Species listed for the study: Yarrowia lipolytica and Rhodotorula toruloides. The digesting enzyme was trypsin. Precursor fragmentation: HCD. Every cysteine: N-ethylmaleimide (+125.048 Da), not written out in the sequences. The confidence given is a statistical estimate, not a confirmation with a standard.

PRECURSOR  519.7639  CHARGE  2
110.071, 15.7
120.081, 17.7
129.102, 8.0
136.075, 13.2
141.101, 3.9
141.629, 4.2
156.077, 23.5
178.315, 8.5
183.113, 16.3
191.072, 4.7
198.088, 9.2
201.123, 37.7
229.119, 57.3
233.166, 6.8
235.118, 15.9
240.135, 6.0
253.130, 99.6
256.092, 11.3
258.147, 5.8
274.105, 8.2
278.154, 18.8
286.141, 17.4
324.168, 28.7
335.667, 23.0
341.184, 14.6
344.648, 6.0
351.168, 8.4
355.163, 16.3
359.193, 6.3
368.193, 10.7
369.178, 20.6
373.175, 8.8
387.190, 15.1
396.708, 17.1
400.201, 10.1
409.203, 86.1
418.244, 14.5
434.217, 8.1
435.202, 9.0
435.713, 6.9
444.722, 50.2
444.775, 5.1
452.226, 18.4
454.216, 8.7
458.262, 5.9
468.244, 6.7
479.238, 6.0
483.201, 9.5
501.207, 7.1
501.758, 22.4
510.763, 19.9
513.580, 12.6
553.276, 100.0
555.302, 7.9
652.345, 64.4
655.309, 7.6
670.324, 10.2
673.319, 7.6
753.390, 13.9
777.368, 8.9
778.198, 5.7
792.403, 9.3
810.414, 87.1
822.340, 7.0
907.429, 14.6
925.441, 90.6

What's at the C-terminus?
H = histidine.

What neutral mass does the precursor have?
Mass (neutral) 1037.513 Da, computed as (m/z − 1.00728) × 2.

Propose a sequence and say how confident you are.
1. IDGTVTQAPH, 99%

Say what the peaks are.
553.276  y5
253.130  y2
925.441  y9
810.414  y8
652.345  y6
229.119  b2
201.123  a2
324.168  y3
156.077  y1
369.178  b4-H2O
510.763  precursor-H2O++
452.226  y4
286.141  b3
396.708  y8-H2O++
235.118  y2-H2O
110.071  imm. H
387.190  b4
907.429  y9-H2O
753.390  y7
256.092  int(DGT-H2O)
368.193  y7-H2O++
792.403  y8-H2O
435.202  y4-NH3
373.175  int(DGTV)
454.216  y9-H2O++
274.105  int(DGT)
434.217  y4-H2O
468.244  b5-H2O
359.193  a4
258.147  a3

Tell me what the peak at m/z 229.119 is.
m/z 229.119: b2, the first 2 residues (ID), charge 1+.

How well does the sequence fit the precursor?
Against the calculated m/z of 519.7644, the error is -0.9 ppm.